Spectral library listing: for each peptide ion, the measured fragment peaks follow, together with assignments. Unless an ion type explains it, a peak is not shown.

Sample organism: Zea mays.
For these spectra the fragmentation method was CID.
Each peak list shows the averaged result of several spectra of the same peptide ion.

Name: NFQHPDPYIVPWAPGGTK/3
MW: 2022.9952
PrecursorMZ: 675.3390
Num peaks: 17
407.209 26 y8^2+
456.742 5 y9^2+
459.248 17 y5
500.212 7 b8^2+
527.226 5 b4
530.286 13 y6
556.755 9 b9^2+
716.361 13 y7
739.305 7 b6
795.399 3 y8-H2O
813.414 100 y8
836.356 6 b7
912.480 8 y9
971.421 3 a8
999.419 35 b8
1112.503 27 b9
1211.569 13 b10
Confidence: very high, 99%